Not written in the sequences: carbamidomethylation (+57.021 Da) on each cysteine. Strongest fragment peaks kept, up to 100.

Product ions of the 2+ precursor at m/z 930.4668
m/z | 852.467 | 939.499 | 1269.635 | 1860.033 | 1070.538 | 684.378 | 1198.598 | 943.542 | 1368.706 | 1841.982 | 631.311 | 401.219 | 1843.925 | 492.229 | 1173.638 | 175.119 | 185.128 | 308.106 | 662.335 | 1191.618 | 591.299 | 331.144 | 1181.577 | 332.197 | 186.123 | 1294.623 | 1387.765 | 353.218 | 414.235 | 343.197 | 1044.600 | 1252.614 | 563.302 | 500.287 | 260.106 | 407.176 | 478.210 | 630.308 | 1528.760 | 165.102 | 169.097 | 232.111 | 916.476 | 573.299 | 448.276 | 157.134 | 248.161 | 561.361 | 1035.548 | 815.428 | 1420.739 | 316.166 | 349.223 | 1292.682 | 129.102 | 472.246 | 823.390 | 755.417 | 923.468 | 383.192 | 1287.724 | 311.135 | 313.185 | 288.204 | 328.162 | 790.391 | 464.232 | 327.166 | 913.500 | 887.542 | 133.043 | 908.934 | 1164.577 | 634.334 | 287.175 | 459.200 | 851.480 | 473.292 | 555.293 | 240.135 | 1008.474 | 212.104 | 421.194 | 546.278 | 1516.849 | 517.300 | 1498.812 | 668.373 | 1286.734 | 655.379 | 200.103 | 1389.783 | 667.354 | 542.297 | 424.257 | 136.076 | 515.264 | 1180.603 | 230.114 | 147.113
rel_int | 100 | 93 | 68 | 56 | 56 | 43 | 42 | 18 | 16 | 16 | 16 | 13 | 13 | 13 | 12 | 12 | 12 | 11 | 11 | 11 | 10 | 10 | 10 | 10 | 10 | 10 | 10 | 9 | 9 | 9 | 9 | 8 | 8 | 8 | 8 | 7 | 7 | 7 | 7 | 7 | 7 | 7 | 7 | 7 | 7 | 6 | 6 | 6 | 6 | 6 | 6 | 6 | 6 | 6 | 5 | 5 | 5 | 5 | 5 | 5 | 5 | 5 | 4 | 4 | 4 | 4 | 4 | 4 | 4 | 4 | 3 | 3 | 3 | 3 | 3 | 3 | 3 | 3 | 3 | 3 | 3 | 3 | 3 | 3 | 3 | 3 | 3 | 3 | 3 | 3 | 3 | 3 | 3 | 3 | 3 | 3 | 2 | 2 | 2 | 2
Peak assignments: y8 (852.467) | y9 (939.499) | y12 (1269.635) | y10 (1070.538) | y6 (684.378) | y11 (1198.598) | y13 (1368.706) | b4 (492.229) | y1 (175.119) | b2 (185.128) | internal FC (308.106) | b6 (662.335) | b5 (591.299) | internal CVA (331.144) | y11-NH3 (1181.577) | b3 (332.197) | y12-NH3 (1252.614) | a5 (563.302) | internal CV (260.106) | internal FCV (407.176) | internal FCVA (478.210) | internal PA (169.097) | internal CV-CO (232.111) | a2 (157.134) | y7 (755.417) | y2 (288.204) | b7 (790.391) | a4 (464.232) | imm C(cam) (133.043) | a6 (634.334) | internal CVAQ (459.200) | b9 (1008.474) | internal PN (212.104) | internal LFC (421.194) | internal AQ (200.103) | y6-NH3 (667.354) | y11-H2O (1180.603)
Leading candidate: ALFCVAQMSPAPNNAIR, probability 99%
Chemical formula: C80H130N24O23S2 | Mass error: +0.5 ppm | Matched intensity: 59% | Backbone bonds with an ion: 12 of 16 | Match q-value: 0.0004 | Protein match: Neuroglian (NEMVEDRAFT_v1g240518, A7RT95) | Location: 327-343 | Precursor neutral mass: 1858.919 Da | Order not shown by the fragments: A1-L2, P12-A15

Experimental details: The sample under study is from Nematostella vectensis. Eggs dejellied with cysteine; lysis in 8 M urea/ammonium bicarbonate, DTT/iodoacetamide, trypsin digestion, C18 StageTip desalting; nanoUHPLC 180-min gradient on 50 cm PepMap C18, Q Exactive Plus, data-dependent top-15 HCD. Proteins were digested with trypsin. These are deconvoluted peaks, so an ion of higher charge, the precursor included, can appear at its 1+ m/z.